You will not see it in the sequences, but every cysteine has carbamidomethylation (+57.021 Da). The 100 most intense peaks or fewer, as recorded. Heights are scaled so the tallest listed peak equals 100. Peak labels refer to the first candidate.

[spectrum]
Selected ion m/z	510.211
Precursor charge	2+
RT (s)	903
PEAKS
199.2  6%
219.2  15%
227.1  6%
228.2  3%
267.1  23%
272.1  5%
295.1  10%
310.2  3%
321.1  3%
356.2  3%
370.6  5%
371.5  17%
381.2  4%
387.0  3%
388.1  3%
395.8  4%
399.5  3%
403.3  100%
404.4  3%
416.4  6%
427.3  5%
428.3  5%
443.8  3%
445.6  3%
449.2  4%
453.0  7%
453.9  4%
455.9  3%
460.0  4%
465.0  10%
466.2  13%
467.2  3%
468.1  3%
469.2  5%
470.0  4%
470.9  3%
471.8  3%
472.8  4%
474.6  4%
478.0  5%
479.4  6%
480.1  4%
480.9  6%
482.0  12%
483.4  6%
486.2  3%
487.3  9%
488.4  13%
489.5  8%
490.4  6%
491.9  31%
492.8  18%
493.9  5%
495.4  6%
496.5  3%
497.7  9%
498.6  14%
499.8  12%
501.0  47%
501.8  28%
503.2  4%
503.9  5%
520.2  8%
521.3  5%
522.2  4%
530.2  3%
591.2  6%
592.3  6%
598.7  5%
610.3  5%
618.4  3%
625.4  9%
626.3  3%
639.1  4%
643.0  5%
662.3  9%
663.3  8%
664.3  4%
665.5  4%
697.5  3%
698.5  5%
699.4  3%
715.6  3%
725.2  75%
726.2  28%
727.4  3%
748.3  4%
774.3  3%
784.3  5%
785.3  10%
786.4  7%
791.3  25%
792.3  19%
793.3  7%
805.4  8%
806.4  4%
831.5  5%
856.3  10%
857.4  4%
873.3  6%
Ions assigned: y6 (725.2), prec-H2O++ (501.0), y6 M+1 (726.2), a2 (267.1), b6-NH3 (785.3), y7 (856.3), b2 (295.1), b7 (873.3), y5 (610.3), y3 (381.2), b5 (639.1), y7 M+1 (857.4)
Putative peptide: YMDNDYAK
Confidence: 0.80
Alternatives: other 0.20
Precursor neutral mass: 1018.407 Da

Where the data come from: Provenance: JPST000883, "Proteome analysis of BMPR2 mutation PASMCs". The material is from Mus musculus. Sample details: material: pulmonary artery smooth muscle cells; genotype: BMPR2 mutant, PERK conditional knockout; treatment: hypoxia. Proteins were subjected to digestion with trypsin. Instrument: Orbitrap Fusion ETD. Fragment m/z values are accurate only to about 0.5.